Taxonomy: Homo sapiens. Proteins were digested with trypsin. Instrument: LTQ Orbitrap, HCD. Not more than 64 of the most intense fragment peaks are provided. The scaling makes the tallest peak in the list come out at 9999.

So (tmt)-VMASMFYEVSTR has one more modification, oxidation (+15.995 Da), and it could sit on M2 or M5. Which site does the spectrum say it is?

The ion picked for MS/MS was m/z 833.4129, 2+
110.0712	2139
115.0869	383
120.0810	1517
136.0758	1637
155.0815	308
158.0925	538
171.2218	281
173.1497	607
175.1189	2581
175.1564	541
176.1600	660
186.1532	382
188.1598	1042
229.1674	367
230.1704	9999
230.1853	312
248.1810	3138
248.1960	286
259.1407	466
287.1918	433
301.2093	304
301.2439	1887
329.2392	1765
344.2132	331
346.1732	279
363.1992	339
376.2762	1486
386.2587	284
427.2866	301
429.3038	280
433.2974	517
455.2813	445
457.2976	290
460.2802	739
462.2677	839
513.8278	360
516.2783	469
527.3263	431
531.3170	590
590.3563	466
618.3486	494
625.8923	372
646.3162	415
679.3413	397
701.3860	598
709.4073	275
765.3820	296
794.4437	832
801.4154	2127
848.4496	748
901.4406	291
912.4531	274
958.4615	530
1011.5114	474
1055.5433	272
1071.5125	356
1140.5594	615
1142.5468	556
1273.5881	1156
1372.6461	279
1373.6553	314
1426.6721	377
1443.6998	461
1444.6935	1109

The position is M5, as in (tmt)-VMASM(ox)FYEVSTR. Localization to M5 is in line with b2 at 460.2802, b3 at 531.3170 and b4 at 618.3486; localization to M2 is not.

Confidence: confident
Assigned peaks: {"y1": 175.1189, "y3": 363.1992, "y4": 462.2677, "y7": 901.4406, "b1": 329.2392, "b2": 460.2802, "b3": 531.3170, "b4": 618.3486, "b5": 765.3820, "b6": 912.4531, "y1-17": 158.0925, "y2-17": 259.1407, "y3-17": 346.1732, "y9-64": 1071.5125, "y10-64": 1142.5468, "y11-64": 1273.5881, "b5-64": 701.3860, "b6-64": 848.4496, "b7-64": 1011.5114, "b8-64": 1140.5594, "b10-18": 1372.6461, "a1": 301.2439, "a4": 590.3563, "precursor-64^2+": 801.4154, "imm. F": 120.0810, "imm. Y": 136.0758, "tag ion": 230.1704, "b10-18 M+1": 1373.6553}